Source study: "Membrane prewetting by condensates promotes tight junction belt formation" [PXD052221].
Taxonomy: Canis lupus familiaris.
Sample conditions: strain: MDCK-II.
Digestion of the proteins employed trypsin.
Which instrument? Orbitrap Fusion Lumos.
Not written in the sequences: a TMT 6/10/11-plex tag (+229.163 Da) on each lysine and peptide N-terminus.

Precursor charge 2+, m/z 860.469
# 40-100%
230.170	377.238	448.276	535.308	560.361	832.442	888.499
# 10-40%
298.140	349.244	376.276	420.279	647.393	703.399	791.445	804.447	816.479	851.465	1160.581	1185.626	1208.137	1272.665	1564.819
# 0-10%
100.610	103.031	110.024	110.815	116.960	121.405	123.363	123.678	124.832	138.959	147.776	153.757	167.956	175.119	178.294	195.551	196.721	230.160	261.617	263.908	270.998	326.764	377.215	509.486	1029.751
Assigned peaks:
- 230.170: tag ion
- 298.140: int. PAE
- 349.244: a1+
- 376.276: y1+
- 377.238: b1+
- 420.279: a2+
- 448.276: b2+
- 535.308: b3+
- 560.361: y3+
- 647.393: y4+
- 703.399: b5+
- 791.445: y6+
- 804.447: a6+
- 832.442: b6+
- 851.465: p-H2O++
- 888.499: y7+
- 1160.581: b10+
- 1185.626: y10+
- 1272.665: y11+
Sequence: FASPAEPSGSPSK
Match confidence: 0.99
Competing matches: none found
Modified residues: only the fixed ones | Calculated monoisotopic mass: 1718.9245 Da | Bonds covered: 9 of 12 | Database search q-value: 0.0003 | Observed mass: 1718.923 Da